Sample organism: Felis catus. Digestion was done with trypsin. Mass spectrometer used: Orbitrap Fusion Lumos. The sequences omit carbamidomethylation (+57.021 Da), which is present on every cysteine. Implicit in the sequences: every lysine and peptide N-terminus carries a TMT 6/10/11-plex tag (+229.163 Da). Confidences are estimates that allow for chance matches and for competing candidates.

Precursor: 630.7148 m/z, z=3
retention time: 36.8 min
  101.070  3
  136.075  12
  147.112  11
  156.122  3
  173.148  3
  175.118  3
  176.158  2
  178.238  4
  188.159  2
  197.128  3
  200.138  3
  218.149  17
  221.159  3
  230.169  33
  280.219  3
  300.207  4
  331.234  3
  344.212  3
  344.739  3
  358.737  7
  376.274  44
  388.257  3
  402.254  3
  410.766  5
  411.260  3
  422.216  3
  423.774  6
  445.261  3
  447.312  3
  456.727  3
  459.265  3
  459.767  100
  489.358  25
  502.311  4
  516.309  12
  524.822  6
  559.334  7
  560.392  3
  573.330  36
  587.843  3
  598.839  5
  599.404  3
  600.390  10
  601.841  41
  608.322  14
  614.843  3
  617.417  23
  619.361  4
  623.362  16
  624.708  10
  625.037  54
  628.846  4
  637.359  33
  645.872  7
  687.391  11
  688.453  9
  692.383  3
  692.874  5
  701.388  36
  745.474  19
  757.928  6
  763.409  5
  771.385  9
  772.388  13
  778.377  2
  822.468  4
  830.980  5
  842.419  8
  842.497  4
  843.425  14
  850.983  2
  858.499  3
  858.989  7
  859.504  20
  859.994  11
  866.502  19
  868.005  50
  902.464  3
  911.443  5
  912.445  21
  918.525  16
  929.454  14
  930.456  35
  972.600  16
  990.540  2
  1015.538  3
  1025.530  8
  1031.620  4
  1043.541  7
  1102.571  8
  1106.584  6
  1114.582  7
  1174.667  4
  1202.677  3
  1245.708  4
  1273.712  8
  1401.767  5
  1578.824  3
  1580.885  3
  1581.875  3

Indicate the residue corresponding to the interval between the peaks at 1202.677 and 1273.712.
The gap amounts to 71.035; the matching residue is alanine (A) at residue mass 71.037.

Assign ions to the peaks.
* 101.070 = Imm-Q
* 230.169 = intact tag
* 358.737 = b2^2+
* 376.274 = y1
* 402.254 = b3^2+
* 459.767 = b4^2+
* 489.358 = y2
* 516.309 = b5^2+
* 573.330 = b6^2+
* 599.404 = y3-18
* 600.390 = y3-17
* 601.841 = b7^2+
* 617.417 = y3
* 624.708 = p-18^3+
* 625.037 = p-17^3+
* 628.846 = b8-17^2+
* 637.359 = b8^2+
* 688.453 = y4
* 692.383 = b9-18^2+
* 692.874 = b9-17^2+
* 701.388 = b9^2+
* 745.474 = y5
* 757.928 = b10^2+
* 842.497 = y6-17
* 918.525 = b4
* 972.600 = y7
* 1174.667 = y9
* 1202.677 = b7
* 1245.708 = a8
* 1273.712 = b8
* 1401.767 = b9

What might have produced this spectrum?
KESDLNGAQIK - 99%

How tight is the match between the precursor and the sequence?
Error +1.9 ppm vs. calculated m/z 630.7136.

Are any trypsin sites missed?
Missed cleavages: 1; C-terminal to K1.

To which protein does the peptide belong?
Lamin B1 (LMNB1, A0ABI7YMP2), residues 161 to 171.

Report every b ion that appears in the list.
b2, b3, b4, b5, b6, b7, b8, b9 and b10.